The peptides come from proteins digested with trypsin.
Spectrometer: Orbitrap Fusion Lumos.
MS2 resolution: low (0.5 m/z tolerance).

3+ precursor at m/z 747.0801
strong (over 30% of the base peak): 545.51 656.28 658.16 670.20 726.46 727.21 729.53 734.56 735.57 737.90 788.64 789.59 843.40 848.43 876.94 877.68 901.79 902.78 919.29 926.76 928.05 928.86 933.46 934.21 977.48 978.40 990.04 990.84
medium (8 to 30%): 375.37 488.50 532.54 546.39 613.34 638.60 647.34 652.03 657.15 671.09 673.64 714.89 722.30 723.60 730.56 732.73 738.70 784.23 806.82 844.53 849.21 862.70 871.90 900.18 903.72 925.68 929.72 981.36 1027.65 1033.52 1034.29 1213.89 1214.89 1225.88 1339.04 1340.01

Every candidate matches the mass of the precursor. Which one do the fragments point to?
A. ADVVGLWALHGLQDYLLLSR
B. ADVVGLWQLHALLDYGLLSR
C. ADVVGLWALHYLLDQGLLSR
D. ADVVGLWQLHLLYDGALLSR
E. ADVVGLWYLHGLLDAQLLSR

C fits best.

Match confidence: very strong, 99%
Assigned peaks: {"375.37": "y3", "488.50": "y4", "545.51": "y5", "673.64": "y6", "788.64": "y7", "901.79": "y8", "658.16": "y11²⁺", "714.89": "y12²⁺", "843.40": "y14²⁺", "928.05": "y16²⁺", "977.48": "y17²⁺", "925.68": "b9", "1225.88": "b11", "1339.04": "b12", "670.20": "b12²⁺", "726.46": "b13²⁺", "784.23": "b14²⁺", "848.43": "b15²⁺", "876.94": "b16²⁺", "933.46": "b17²⁺", "990.04": "b18²⁺", "1033.52": "b19²⁺", "613.34": "b11²⁺ or y16-H2O³⁺", "723.60": "b7-H2O or y19³⁺", "546.39": "y5 iso1", "789.59": "y7 iso1", "902.78": "y8 iso1", "1340.01": "b12 iso1"}